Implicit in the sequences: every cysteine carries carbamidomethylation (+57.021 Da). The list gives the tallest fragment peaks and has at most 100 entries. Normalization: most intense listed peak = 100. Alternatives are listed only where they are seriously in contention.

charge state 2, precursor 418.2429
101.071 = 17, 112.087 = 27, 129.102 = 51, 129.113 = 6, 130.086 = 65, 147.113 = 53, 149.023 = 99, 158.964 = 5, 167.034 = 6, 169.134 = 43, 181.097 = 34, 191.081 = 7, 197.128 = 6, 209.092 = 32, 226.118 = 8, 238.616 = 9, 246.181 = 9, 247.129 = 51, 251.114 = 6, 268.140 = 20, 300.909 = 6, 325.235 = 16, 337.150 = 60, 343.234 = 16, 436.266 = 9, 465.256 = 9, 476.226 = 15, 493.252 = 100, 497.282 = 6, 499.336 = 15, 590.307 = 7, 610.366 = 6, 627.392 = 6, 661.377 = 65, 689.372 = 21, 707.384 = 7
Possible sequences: {"(pyro)-QPQRPVK": "99%"}
Modified residues: cyclisation to pyroglutamate on the N-terminus; Molecular formula: C37H62N12O10; Monoisotopic mass: 834.4712 Da; Bonds covered: 5 of 6; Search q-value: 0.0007; Measured neutral mass: 834.471 Da; Stretches of unproven order: Q1-P2
Ion assignments: 101.071 -> Imm-Q | 112.087 -> Imm-R-NH3 | 129.102 -> y(1)-H2O | 129.113 -> Imm-R | 130.086 -> y(1)-NH3 | 147.113 -> y(1) | 169.134 -> internal-PV-CO | 181.097 -> a(2) | 191.081 -> b(2)-H2O | 197.128 -> internal-PV | 209.092 -> b(2) | 226.118 -> internal-PQ | 238.616 -> b(4)-NH3++ | 246.181 -> y(2) | 247.129 -> b(4)++ | 337.150 -> b(3) | 343.234 -> y(3) | 465.256 -> a(4) | 476.226 -> b(4)-NH3 | 493.252 -> b(4) | 499.336 -> y(4) | 590.307 -> b(5) | 610.366 -> y(5)-NH3 | 627.392 -> y(5) | 661.377 -> a(6) | 689.372 -> b(6)

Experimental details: Source species: Rattus norvegicus. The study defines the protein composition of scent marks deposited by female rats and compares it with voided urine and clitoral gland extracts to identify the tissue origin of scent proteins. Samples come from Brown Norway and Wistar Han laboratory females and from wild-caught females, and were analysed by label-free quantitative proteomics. Digestion: trypsin.